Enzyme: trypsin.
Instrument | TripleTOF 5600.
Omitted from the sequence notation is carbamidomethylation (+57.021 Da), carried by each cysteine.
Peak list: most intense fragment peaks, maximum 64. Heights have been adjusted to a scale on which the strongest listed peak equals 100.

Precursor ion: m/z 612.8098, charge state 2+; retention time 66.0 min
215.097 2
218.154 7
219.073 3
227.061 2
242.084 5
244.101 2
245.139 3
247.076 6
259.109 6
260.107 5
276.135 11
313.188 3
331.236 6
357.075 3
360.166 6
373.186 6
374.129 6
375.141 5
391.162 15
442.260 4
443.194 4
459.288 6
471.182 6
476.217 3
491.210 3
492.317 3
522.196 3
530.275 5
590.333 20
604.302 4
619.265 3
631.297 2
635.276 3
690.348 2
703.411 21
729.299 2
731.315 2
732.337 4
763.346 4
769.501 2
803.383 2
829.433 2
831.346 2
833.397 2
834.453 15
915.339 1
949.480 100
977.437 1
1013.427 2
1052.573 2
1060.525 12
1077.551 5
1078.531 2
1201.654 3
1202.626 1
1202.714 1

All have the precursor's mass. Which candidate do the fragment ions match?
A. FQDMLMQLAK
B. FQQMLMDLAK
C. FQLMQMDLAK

Answer: A
The number of matched b and y ions is 11 for A, 4 for B and 4 for C.

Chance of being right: 99%
Assignments:
mz,ion
331.236,y3 +LAK
459.288,y4 +Q
590.333,y5 +M
703.411,y6 +L
834.453,y7 +M
949.480,y8 +D
1077.551,y9 +Q
276.135,b2 +FQ
391.162,b3 +D
522.196,b4 +M
635.276,b5 +L
442.260,y4-17
1060.525,y9-17
530.275,y9-18^2+
259.109,b2-17
374.129,b3-17
604.302,precursor-17^2+
247.076,internal DM
260.107,internal MQ
313.188,internal QLA
373.186,internal LMQ